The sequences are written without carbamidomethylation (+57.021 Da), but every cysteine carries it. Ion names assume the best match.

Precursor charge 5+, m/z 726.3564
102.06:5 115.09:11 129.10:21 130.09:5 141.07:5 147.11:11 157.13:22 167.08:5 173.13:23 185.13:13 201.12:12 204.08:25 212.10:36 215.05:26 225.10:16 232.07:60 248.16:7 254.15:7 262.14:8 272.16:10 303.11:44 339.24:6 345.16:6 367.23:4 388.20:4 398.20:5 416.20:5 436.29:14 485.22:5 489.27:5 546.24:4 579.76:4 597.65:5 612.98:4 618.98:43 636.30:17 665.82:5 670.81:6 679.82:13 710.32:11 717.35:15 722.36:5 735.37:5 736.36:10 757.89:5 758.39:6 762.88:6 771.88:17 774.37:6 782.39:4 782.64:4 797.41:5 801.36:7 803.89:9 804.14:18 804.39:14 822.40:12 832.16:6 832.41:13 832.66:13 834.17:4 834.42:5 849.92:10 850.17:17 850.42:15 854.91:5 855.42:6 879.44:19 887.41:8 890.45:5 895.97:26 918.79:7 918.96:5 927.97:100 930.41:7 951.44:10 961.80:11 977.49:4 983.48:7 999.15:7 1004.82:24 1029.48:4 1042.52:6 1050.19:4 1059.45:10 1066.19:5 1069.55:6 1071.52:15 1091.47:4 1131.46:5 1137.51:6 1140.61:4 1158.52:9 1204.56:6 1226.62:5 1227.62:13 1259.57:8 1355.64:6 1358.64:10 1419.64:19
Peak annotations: 147.11 is y1 +K, 262.14 is y2 +D, 489.27 is y4 +NL, 636.30 is y5 +M[+15.9949], 735.37 is y6 +V, 822.40 is y7 +S, 951.44 is y8 +E, 1137.51 is y10 +GE, 1419.64 is y13 +PNA, 710.32 is y13^2, 774.37 is y14^2 +K, 879.44 is y16^2 +PI, 927.97 is y17^2 +P, 618.98 is y17^3, 977.49 is y18^2 +V, 918.79 is y25^3, 961.80 is y26^3 +E, 1004.82 is y27^3 +E, 1042.52 is y28^3 +I, 1071.52 is y29^3 +S, 232.07 is b2 +AC, 303.11 is b3 +A, 416.20 is b4 +L, 887.41 is b16^2, 129.10 is y1-H2O, 130.09 is y1-NH3, 717.35 is y6-H2O, 804.39 is y7-H2O, 1355.64 is y13-CH4SO, 895.97 is y17-CH4SO^2, 918.96 is y17-H2O^2, 485.22 is b5-H2O, 204.08 is a2, 388.20 is a4, 157.13 is int AL-CO, 173.13 is int LS-CO, 185.13 is int AL, 201.12 is int LS, 212.10 is int PN, 254.15 is int ALS-H2O, 272.16 is int ALS, 339.24 is int PIK, 345.16 is int CAL, 398.20 is int PGDK, 436.29 is int PPIK, 102.06 is immonium E
Rank 1: ACALSIEESCRPGDKVPPIKPNAGEESVM[+15.9949]NLDK
Confidence in the match: 0.99
PTMs: oxidation on M29
Chemical formula: C151H251N43O54S3
Monoisotopic mass: 3626.7379 Da
Precursor mass error: +2.1 ppm
Matched intensity: 63%
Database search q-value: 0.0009
Protein: Succinate dehydrogenase [ubiquinone] flavoprotein subunit, mitochondrial (SDHA, P31040)
Location: 466-498
Protein's organism: Homo sapiens
Neutral mass: 3626.746 Da
Order not shown by the fragments: A1-C2, S9-K15, P18-I19, P21-A23, G24-E25, N30-L31

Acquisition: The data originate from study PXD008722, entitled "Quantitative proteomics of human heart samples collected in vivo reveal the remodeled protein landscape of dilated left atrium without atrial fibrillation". Species of origin: Homo sapiens. The sample: material: right atrium biopsy; clinical group: mitral valve regurgitation; fraction: 6. Proteins were proteolysed with trypsin. Measured on Q Exactive (HCD).